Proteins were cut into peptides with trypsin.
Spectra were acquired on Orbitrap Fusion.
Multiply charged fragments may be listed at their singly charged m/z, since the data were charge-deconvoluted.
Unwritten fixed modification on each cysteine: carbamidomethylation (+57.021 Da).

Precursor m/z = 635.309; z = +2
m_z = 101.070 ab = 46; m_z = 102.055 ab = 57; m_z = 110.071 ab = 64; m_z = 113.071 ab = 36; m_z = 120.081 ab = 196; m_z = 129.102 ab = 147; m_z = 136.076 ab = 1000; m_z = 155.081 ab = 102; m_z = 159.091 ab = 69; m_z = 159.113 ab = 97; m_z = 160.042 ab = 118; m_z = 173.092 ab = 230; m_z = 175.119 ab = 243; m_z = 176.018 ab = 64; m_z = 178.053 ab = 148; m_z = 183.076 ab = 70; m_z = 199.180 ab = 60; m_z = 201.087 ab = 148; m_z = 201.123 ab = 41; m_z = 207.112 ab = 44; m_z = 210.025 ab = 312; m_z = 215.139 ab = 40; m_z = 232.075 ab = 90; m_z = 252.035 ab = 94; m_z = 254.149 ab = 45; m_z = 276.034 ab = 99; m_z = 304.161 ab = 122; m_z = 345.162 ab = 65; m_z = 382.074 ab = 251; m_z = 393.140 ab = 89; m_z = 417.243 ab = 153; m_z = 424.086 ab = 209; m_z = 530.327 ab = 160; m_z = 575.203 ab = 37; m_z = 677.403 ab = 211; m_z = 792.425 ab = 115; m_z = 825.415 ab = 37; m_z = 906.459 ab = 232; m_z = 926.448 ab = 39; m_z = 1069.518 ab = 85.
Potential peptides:
  EAYNDFILER - 99%
Mods: none | Molecular formula: C57H84N14O19 | Calculated mass: 1268.6037 Da | Bonds covered: 8 of 9 | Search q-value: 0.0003 | Neutral mass: 1268.603 Da
Interpreted peaks: immonium Y at 136.076, y1 at 175.119, y7 at 906.459, a2 at 173.092, y5 at 677.403, immonium F at 120.081, y4 at 530.327, y3 at 417.243, b2 at 201.087, y2 at 304.161, y6 at 792.425, int(YND) at 393.140, y8 at 1069.518, b2-H2O at 183.076, a1 at 102.055, b5-H2O at 575.203